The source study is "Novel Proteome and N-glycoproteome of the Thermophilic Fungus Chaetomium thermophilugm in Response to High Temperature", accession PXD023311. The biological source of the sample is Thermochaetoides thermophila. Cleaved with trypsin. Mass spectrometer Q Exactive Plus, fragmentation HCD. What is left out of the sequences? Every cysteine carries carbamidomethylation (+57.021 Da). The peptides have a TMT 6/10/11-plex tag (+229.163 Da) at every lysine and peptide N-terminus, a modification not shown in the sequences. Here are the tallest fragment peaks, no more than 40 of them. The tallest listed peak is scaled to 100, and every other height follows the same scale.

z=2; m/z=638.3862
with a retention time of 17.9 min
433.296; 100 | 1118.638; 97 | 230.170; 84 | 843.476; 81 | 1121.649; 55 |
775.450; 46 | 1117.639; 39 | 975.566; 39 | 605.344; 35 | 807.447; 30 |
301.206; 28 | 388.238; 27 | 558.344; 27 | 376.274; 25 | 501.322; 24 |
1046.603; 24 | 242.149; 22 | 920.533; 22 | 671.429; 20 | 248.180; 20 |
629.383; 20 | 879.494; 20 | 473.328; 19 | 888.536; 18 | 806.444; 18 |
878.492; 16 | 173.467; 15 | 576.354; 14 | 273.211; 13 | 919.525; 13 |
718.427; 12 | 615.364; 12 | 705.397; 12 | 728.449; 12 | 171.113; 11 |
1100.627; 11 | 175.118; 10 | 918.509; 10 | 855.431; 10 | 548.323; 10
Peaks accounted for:
m/z 376.27: y1 +K
m/z 433.30: y2 +G
m/z 548.32: y3 +D
m/z 605.34: y4 +G
m/z 718.43: y5 +I
m/z 558.34: b3 +ISQ
m/z 671.43: b4 +I
m/z 728.45: b5 +G
m/z 843.48: b6 +D
m/z 629.38: parent-H2O^2
m/z 230.17: whole tag
Peptide candidates:
1. ISQIGDGK [very strong, 99%]
Formula: C50[13C]8H100N12[15N]2O17; Explained intensity: 38%; Protein: 60S ribosomal protein L22-like protein (CTHT_0052850, G0SDS8); Protein positions: 62-69; Taxon: Chaetomium thermophilum; Order not shown by the fragments: I1-Q3